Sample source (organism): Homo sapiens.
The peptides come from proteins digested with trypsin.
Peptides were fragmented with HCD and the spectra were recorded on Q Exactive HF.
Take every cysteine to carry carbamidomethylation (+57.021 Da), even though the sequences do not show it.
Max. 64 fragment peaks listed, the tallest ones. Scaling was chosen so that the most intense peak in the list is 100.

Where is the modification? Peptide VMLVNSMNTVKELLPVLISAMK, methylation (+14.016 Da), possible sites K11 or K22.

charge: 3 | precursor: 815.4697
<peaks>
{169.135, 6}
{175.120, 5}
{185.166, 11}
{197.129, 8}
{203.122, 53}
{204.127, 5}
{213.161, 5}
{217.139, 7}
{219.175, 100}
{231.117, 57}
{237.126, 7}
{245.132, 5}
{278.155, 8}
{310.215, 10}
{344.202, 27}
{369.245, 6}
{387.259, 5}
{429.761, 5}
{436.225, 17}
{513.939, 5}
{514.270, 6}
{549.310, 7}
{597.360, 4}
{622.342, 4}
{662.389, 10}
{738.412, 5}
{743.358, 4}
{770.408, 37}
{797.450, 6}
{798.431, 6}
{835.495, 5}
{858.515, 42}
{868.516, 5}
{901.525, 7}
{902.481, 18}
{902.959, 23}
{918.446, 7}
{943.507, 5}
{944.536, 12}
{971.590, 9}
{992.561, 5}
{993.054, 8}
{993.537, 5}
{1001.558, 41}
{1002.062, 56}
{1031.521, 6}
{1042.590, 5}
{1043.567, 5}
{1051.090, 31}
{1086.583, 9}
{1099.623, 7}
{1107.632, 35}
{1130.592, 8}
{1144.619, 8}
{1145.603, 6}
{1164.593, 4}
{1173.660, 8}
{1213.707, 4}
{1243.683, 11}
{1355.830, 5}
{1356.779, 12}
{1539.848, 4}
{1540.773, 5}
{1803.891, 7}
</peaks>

y4 at 436.225, y6 at 662.389 and y8 at 858.515 will fit K11 but will not fit K22. The modified residue is K11: VMLVNSMNTVK[+14.0157]ELLPVLISAMK.

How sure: strong
Alternative assignments: VMLVNSMNTVKE[+14.0157]LLPVLISAMK (very weak)
Identified fragments for the first candidate: y2 278.155, y4 436.225, y5 549.310, y6 662.389, y8 858.515, y8^2+ 429.761, y9 971.590, y11 1213.707, y12 1355.830, y15^2+ 835.495, y17^2+ 944.536, y18^2+ 1001.558, y19^2+ 1051.090, y20^2+ 1107.632, b2 231.117, b3 344.202, y18-H2O^2+ 992.561, y18-NH3^2+ 993.054, y19-NH3^2+ 1042.590, a2 203.122, int(PV-CO) 169.135, int(LV-CO) 185.166, int(PV) 197.129, int(LV) 213.161, int(ML-CO) 217.139, int(ML) 245.132, int(LPV) 310.215, a2 isotope 204.127, y18^2+ isotope 1002.062